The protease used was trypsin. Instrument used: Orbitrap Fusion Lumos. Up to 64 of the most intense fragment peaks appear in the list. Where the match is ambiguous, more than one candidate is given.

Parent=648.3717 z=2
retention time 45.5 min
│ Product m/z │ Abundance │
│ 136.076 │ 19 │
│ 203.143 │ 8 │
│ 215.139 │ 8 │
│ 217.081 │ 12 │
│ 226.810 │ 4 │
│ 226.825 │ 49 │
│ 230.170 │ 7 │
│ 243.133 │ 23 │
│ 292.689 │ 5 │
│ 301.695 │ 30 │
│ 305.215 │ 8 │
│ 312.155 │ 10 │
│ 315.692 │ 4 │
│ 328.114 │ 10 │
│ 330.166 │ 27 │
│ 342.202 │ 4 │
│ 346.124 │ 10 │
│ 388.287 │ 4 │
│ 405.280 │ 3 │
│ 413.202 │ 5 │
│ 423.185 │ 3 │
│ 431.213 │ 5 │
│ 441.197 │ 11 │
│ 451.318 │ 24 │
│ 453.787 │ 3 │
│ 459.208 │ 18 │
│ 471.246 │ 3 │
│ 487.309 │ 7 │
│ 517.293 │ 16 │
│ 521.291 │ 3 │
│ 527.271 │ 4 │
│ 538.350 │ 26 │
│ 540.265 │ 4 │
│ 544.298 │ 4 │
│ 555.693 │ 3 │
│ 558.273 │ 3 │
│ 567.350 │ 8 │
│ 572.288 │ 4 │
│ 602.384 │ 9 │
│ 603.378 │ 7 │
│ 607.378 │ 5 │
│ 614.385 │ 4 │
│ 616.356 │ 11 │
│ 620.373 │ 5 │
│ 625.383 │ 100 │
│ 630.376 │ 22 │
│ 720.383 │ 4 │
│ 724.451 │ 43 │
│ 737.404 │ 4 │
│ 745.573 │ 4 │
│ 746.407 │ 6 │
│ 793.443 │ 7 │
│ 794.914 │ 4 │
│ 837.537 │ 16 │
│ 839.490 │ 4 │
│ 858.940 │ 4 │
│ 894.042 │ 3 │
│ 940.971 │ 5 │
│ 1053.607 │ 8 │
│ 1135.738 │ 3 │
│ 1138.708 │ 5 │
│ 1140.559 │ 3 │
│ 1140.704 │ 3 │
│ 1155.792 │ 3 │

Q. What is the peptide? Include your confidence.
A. IESELVSSK[+304.2071]
Estimated probability: 99%

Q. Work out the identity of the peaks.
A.
  215.139 a2
  217.081 internal ES
  243.133 b2
  305.215 tag ion
  312.155 b3-H2O
  328.114 internal ESE-H2O
  330.166 b3
  342.202 internal ELV
  346.124 internal ESE
  431.213 a4
  441.197 b4-H2O
  451.318 y1
  459.208 b4
  538.350 y2
  544.298 a5
  572.288 b5
  607.378 y3-H2O
  625.383 y3
  724.451 y4
  837.537 y5
  1053.607 y7

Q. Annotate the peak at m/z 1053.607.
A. That's y7 at m/z 1053.607, in other words the last 7 residues (SELVSSK), charge 1+.

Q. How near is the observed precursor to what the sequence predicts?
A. m/z calculated: 648.3725. Resulting error: -1.3 ppm.

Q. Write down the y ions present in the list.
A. y1, y2, y3, y4, y5 and y7.